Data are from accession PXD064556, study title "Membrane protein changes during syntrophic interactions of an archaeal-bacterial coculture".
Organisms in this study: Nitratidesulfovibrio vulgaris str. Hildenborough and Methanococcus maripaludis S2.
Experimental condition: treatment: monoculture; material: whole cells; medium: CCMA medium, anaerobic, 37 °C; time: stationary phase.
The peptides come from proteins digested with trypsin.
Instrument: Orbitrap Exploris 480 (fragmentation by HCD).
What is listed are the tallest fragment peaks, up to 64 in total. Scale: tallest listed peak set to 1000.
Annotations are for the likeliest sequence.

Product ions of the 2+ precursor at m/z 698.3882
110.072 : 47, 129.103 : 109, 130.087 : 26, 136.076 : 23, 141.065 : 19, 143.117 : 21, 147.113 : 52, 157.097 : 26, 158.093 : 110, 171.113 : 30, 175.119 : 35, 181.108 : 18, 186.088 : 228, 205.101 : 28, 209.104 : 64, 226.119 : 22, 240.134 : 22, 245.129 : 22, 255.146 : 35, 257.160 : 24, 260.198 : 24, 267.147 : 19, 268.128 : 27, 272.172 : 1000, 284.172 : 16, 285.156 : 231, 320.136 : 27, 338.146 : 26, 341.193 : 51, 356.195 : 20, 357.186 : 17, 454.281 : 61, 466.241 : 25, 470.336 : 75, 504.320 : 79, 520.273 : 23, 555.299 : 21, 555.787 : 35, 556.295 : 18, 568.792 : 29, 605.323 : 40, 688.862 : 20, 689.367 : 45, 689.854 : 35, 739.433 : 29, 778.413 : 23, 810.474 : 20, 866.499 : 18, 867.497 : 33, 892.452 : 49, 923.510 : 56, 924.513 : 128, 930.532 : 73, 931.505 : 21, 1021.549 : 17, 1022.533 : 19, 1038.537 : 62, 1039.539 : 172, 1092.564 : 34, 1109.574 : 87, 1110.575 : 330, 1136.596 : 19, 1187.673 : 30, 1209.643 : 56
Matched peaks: 147.113: y1 +K | 260.198: y2 +I | 504.320: y4 +PF | 930.532: y8 | 1187.673: y10 +EK | 209.104: b2 +HA | 338.146: b3 +E | 466.241: b4 +K | 892.452: b8 | 568.792: b10^2 +PF | 129.103: y1-H2O | 130.087: y1-NH3 | 320.136: b3-H2O | 181.108: a2 | 110.072: immonium H
Best match: HAEKPESIPFIK
Est. probability: 90%
Chemical formula: C65H102N16O18 | Cleavages seen: 6 of 11 | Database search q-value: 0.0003 | Protein: AMP phosphorylase (MMP0327, Q6M0E4) | Position in protein: 83-94 | Organism: Methanococcus maripaludis | Residues the ladder does not order: H1-A2, P5-I8, P9-F10